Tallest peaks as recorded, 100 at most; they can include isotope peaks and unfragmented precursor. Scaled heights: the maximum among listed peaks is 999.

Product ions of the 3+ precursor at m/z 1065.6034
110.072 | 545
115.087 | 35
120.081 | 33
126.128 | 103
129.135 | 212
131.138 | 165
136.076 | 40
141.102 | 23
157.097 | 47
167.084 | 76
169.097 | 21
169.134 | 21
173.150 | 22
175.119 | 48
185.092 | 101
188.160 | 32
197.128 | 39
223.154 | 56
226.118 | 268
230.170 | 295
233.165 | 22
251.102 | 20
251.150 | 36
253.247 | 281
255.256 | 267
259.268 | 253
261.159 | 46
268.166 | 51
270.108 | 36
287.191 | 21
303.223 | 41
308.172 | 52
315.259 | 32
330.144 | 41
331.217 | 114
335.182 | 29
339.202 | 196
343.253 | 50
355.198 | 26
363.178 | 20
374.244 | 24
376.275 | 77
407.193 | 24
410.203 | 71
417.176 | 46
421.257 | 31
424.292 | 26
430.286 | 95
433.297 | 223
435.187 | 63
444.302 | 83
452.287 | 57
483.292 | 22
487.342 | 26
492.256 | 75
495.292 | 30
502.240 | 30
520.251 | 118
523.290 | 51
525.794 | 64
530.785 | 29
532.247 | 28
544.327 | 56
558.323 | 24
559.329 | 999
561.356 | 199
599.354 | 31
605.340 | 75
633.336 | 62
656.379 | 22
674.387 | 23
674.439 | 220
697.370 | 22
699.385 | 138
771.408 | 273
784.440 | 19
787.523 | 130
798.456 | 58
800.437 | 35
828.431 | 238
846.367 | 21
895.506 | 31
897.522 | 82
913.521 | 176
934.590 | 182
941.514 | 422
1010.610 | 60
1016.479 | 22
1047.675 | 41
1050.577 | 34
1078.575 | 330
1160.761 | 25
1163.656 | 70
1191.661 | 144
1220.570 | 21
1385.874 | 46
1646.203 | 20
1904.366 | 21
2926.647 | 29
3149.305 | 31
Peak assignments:
- 110.07: imm. H
- 120.08: imm. F
- 126.13: reporter ion
- 129.14: reporter ion
- 131.14: reporter ion
- 136.08: imm. Y
- 157.10: internal PS-CO
- 185.09: internal PS
- 223.15: internal LH-CO
- 226.12: internal PQ
- 230.17: intact tag
- 233.17: internal IF-CO
- 251.10: internal SY
- 251.15: internal LH
- 261.16: internal IF
- 270.11: internal PN(deam)G
- 303.22: a1+
- 308.17: internal GLH
- 331.22: b1+
- 339.20: internal PQL
- 374.24: internal LIF
- 376.28: y1+
- 410.20: internal PSPQ
- 421.26: internal GLHL
- 433.30: y2+
- 435.19: internal PSYS
- 444.30: b2+
- 452.29: internal PQLI
- 520.25: internal PN(deam)GLH
- 523.29: internal PSPQL
- 530.79: b8-H2O++
- 544.33: y3-NH3+
- 559.33: b3+
- 561.36: y3+
- 599.35: internal PQLIF
- 633.34: internal PN(deam)GLHL
- 656.38: b4+
- 674.44: y4+
- 771.41: b5+
- 787.52: y5+
- 800.44: a6+
- 828.43: b6+
- 913.52: a7+
- 934.59: y6+
- 941.51: b7+
- 1047.68: y7+
- 1050.58: a8+
- 1078.58: b8+
- 1160.76: y8+
- 1163.66: a9+
- 1191.66: b9+
- 1385.87: y10+
ID: (tmt)-TIDPN(deam)GLHLPSYSPSPQLIFIIQGK(tmt) (confidence 99%)
Formula: C143[13C]8H238N32[15N]2O41
Error: +2.8 ppm
Explained intensity: 73%
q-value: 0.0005
Neutral mass: 3193.788 Da
Residues whose order the peaks leave open: P10-S15, P16-Q17

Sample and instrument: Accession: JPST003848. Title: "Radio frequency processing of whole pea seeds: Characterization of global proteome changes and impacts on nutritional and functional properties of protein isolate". Origin (species): Lathyrus oleraceus subsp. oleraceus. The sample: material: seed protein isolate. The protein sample was treated with trypsin for digestion. Source instrument: Q Exactive.